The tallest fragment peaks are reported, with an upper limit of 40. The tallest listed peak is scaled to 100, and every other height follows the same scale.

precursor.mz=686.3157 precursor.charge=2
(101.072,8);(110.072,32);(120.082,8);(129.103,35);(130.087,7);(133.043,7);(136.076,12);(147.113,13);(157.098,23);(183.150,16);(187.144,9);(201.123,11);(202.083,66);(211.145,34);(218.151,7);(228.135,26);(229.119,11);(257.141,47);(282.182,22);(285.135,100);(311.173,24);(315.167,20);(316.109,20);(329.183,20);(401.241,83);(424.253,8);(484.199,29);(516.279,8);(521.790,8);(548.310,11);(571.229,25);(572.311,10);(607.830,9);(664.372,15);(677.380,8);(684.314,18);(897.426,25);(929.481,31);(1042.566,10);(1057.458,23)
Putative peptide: SNIC[Carbamidomethyl]GGVISPAHC[Carbamidomethyl]
Probability: 0.99
Theoretical neutral mass: 1370.6071 Da; Intensity explained: 29%; Bonds covered: 7 of 12; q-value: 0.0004; Protein: Protein Class8-like (P0DQR8); Location: 44-56; Protein's organism: Nematostella vectensis; Observed mass: 1370.617 Da; Order not shown by the fragments: S1-N2, G5-V7, P10-A11, H12-C13
Labelled peaks:
mz,ion
110.072,imm. H
133.043,imm. C(cam)
202.083,b2+
315.167,b3+
316.109,y2+
484.199,y4+
571.229,y5+
684.314,y6+
897.426,y9+
1057.458,y10+

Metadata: Origin (species): Nematostella vectensis. Recorded for this sample: material: whole polyps (3 females pooled); strain: North Carolina population; treatment: control (20 °C, normal conditions). Digestion: trypsin. Setup: Q Exactive, HCD.